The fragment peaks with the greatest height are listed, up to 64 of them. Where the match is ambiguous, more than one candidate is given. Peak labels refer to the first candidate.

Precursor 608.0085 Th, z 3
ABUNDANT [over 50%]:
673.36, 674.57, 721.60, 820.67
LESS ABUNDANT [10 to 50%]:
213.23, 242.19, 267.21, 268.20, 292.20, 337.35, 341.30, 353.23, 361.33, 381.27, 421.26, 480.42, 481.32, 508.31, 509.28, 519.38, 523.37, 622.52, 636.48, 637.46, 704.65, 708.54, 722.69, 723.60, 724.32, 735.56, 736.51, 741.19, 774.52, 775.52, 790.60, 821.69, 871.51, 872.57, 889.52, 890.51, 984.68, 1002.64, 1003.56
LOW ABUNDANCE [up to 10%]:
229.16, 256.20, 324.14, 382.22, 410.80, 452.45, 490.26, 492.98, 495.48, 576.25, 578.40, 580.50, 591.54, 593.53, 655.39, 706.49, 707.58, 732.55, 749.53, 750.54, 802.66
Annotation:
- 673.36: y6+
- 721.60: b7+
- 820.67: b8+
- 889.52: y8+
- 821.69: b8+ isotope
- 774.52: y7+
- 1002.64: y9+
- 337.35: y6++
- 890.51: y8+ isotope
- 775.52: y7+ isotope
- 341.30: b3+
- 1003.56: y9+ isotope
- 519.38: y4+
- 242.19: b2+
- 361.33: b7++
- 802.66: b8-H2O+
- 576.25: y5+
- 495.48: b5+
- 655.39: y6-H2O+ or y12-H2O++
- 410.80: b8++
- 382.22: y3+
- 580.50: a6+
- 732.55: y14-H2O++
Match: LKVPGILVIDTPGHESF
Est. probability: 0.50
Could also be: LKVPGLLVIDTPGHESF (prob. 0.50)
Mass alone cannot separate the I and L versions.
Measured neutral mass: 1821.004 Da

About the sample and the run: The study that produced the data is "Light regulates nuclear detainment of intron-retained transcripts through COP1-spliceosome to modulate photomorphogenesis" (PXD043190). The specimen is from Arabidopsis thaliana. Sample details: genotype: DCS4 overexpression (Flag tag); treatment: immunoprecipitation bait DCS4 (Flag tag). The peptides result from digestion with trypsin. Measured on Orbitrap Fusion (HCD). Fragment masses are of low resolution, good to about 0.5 m/z.